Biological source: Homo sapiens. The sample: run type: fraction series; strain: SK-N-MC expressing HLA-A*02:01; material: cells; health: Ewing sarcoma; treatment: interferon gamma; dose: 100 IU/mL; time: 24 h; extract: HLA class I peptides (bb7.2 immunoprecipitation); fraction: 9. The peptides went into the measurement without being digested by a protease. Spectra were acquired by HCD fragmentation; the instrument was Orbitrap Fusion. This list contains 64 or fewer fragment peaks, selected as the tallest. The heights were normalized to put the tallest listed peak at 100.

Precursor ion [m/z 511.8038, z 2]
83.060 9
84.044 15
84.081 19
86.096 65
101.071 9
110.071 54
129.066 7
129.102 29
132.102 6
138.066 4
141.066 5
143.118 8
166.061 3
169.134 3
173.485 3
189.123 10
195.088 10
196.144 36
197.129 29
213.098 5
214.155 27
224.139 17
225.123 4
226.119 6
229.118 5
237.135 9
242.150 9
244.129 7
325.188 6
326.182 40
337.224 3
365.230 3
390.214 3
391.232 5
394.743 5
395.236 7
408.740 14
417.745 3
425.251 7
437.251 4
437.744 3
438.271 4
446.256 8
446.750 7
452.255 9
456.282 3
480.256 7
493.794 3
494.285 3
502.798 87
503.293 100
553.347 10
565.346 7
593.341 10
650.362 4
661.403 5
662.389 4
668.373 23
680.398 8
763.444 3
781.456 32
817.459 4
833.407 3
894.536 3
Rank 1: QLLDKVHGL
Estimated probability: 0.99
Mods: none
Precursor error: +1.0 ppm
Matched intensity: 75%
Backbone bonds with an ion: 8 of 8
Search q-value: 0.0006
From protein: EMILIN-3 (EMILIN3, Q9NT22)
Residues: 267-275
Residues whose order the peaks leave open: none
Marked peaks: 84.044 -> imm(Q-NH3) | 84.081 -> imm(K-NH3) | 86.096 -> imm(L/I) | 101.071 -> a1 | 110.071 -> imm(H) | 132.102 -> y1 | 189.123 -> y2 | 195.088 -> internal HG | 214.155 -> a2 | 224.139 -> b2-H2O | 225.123 -> b2-NH3 | 229.118 -> internal LD | 237.135 -> internal VH | 242.150 -> b2 | 244.129 -> internal DK | 326.182 -> y3 | 337.224 -> b3-H2O | 365.230 -> internal KVH | 391.232 -> y7²⁺ | 408.740 -> b7-H2O²⁺ | 417.745 -> b7²⁺ | 425.251 -> y4 | 437.251 -> b8-H2O²⁺ | 437.744 -> b8-NH3²⁺ | 446.256 -> b8²⁺ | 452.255 -> b4-H2O | 456.282 -> internal LDKV | 480.256 -> internal DKVH | 502.798 -> p-H2O²⁺ | 503.293 -> p-NH3²⁺ | 553.347 -> y5 | 650.362 -> y6-H2O | 668.373 -> y6 | 680.398 -> b6-NH3 | 763.444 -> y7-H2O | 781.456 -> y7 | 817.459 -> b7-NH3 | 894.536 -> y8